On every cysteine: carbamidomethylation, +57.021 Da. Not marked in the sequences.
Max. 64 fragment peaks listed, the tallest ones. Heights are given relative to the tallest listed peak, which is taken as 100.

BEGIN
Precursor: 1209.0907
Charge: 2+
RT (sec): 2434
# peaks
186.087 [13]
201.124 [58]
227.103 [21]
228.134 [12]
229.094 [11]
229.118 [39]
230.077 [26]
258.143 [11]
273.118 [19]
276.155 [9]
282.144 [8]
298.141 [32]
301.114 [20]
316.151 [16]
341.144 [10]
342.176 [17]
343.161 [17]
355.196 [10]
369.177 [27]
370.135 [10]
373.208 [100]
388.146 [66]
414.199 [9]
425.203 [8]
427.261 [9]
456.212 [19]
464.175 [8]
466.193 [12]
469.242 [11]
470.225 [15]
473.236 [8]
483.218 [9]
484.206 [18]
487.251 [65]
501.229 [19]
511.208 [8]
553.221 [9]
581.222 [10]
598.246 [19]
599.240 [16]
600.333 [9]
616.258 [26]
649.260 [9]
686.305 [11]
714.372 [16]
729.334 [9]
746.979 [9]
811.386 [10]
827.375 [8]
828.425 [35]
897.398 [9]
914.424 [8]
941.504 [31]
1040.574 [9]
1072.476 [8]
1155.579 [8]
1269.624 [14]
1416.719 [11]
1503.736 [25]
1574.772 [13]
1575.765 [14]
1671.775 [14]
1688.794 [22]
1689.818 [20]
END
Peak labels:
186.087 → int. AN
201.124 → a2+
227.103 → int. PE
228.134 → int. IN
229.094 → int. NN
229.118 → b2+
230.077 → int. ND
258.143 → y2-H2O+
273.118 → int. SAN
276.155 → y2+
298.141 → b3-H2O+
301.114 → int. AND
316.151 → b3+
341.144 → int. NPE
342.176 → int. LNN
343.161 → int. NDI
355.196 → y3-H2O+
369.177 → b4-H2O+
373.208 → y3+
388.146 → int. SAND
414.199 → int. ANDI
464.175 → int. SFND
469.242 → y4-H2O+
470.225 → y4-NH3+
473.236 → a5+
483.218 → b5-H2O+
484.206 → b5-NH3+
487.251 → y4+
501.229 → b5+
598.246 → b6-H2O+
599.240 → b6-NH3+
600.333 → y5+
616.258 → b6+
714.372 → y6+
729.334 → b7+
811.386 → y7-NH3+
828.425 → y7+
897.398 → b9-NH3+
914.424 → b9+
941.504 → y8+
1040.574 → y9+
1155.579 → y10+
1269.624 → y11+
1416.719 → y12+
1503.736 → y13+
1574.772 → y14+
1575.765 → y14+ iso1
1671.775 → y15-NH3+
1688.794 → y15+
First choice: DISANDINASFNDVLNNINPEK
P(correct): 90%
Mods: none | Molecular formula: C102H161N29O39 | Theoretical neutral mass: 2416.1506 Da | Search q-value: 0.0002 | From protein: Parasite-infected erythrocyte surface protein (PF3D7_0103900, Q8I2A1) | Residues: 393-414 | Protein's organism: Plasmodium falciparum | Observed mass: 2416.167 Da | Residues whose order the peaks leave open: D1-I2, A4-N5, E21-K22

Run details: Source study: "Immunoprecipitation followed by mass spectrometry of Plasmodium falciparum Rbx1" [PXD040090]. Taxonomy: Plasmodium falciparum 3D7. Parasite lysates (NP-40) immunoprecipitated with Myc-Trap beads; eluates stacked on SDS-PAGE, in-gel trypsin digestion; LC-MS/MS on Q Exactive HF with HCD fragmentation. The sample: genotype: episomal PfRbx1-myc expression; treatment: Myc-Trap immunoprecipitation; extract: anti-Myc immunoprecipitate eluate. The digestion used trypsin. Acquisition: HCD on Q Exactive HF.